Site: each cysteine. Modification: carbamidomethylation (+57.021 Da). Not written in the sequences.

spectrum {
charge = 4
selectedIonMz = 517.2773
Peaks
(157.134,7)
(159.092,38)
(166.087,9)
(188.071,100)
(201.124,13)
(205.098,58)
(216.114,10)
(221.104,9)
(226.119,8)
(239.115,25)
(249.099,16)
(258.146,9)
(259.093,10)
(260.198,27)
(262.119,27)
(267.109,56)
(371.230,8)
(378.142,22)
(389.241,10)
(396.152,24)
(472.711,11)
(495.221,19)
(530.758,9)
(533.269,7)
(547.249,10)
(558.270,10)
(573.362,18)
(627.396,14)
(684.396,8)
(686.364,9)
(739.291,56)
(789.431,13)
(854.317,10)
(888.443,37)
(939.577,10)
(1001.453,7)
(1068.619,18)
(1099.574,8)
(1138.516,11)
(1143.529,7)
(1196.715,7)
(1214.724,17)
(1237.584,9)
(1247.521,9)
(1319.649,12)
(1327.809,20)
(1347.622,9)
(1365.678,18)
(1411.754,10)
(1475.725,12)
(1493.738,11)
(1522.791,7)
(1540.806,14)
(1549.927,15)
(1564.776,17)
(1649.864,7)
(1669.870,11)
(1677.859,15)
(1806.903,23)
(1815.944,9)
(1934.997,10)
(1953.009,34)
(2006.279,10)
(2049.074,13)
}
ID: HEEVEDDRKVKQALEKL (prob. 99%)
PTMs: none | Elemental formula: C88H148N26O31 | Calculated monoisotopic mass: 2065.0804 Da | Explained intensity: 43% | Backbone bonds with an ion: 13 of 16 | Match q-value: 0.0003 | Precursor neutral mass: 2065.080 Da | Stretches of unproven order: H1-E2, E5-D6, R8-K9
Explained peaks:
260.198,y2
389.241,y3
573.362,y5
1327.809,y11
267.109,b2
396.152,b3
495.221,b4
739.291,b6
854.317,b7
1138.516,b9
1237.584,b10
1365.678,b11
1493.738,b12
1564.776,b13
1677.859,b14
1806.903,b15
1934.997,b16
371.230,y3-H2O
684.396,y6-NH3
249.099,b2-H2O
378.142,b3-H2O
1475.725,b12-H2O
239.115,a2
1649.864,a14
258.146,internal-EK
259.093,internal-EE

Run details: The sample derives from Caenorhabditis elegans. Digestion was done with chymotrypsin.